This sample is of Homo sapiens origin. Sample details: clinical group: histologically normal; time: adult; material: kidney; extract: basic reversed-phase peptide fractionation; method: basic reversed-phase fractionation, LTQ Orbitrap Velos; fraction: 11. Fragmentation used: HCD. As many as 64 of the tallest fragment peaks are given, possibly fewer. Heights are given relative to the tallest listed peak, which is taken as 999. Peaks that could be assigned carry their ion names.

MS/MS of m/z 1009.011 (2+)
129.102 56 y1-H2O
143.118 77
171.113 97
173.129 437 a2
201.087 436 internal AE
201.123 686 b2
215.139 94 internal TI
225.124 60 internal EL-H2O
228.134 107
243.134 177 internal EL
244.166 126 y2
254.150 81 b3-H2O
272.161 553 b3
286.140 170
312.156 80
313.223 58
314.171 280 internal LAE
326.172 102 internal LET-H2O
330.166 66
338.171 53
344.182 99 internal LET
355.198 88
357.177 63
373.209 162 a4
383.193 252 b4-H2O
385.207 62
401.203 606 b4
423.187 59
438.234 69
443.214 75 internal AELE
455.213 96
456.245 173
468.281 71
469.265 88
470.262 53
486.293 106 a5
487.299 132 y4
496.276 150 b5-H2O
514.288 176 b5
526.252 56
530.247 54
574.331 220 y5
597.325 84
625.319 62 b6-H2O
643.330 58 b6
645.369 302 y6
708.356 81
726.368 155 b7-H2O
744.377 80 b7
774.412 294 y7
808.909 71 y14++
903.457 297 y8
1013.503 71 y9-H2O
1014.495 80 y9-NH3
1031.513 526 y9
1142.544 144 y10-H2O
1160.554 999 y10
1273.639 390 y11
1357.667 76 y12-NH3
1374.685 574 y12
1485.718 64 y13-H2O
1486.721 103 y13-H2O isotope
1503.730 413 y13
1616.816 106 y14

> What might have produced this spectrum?
SLAELETIEQEEASSRPK (prob. 0.99)

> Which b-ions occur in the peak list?
b2, b3, b4, b5, b6 and b7.